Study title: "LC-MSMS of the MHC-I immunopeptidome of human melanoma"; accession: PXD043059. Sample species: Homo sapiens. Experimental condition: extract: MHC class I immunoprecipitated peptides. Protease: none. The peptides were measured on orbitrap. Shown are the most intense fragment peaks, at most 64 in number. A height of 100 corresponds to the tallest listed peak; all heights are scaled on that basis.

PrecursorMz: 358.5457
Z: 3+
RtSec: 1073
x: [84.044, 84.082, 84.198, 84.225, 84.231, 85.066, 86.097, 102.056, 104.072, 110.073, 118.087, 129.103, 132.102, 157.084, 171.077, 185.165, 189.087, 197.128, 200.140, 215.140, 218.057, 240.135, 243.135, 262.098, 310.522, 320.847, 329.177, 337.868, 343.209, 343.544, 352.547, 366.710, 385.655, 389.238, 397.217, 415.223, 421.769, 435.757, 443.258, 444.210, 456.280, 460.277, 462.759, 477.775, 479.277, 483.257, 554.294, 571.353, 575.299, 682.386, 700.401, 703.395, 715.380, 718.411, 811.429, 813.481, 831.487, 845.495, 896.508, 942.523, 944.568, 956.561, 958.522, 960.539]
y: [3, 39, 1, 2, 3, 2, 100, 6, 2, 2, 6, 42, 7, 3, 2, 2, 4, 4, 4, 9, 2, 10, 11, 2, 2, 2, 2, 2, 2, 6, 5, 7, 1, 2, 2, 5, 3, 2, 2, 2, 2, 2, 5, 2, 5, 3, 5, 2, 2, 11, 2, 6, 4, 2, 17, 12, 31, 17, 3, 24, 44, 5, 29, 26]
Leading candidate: LEKKDAKEI
Estimated confidence: 99%
Modified residues: none
Calculated monoisotopic mass: 1072.6128 Da
Precursor error: +2.3 ppm
Bond coverage: 8 of 8
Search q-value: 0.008
Protein's organism: Homo sapiens
Precursor neutral mass: 1072.615 Da
Stretches of unproven order: none
Peak assignments:
84.044 imm. E-H2O
84.082 imm. K-NH3
86.097 imm. L/I
102.056 imm. E
132.102 y1+
200.140 int AK
215.140 a2+
243.135 b2+
320.847 y8+++
352.547 precursor-H2O+++
389.238 y3+
443.258 y4-NH3+
444.210 int DAKE
460.277 y4+
462.759 b8-H2O++
575.299 y5+
703.395 y6+
813.481 b7+
831.487 y7+
942.523 b8+
960.539 y8+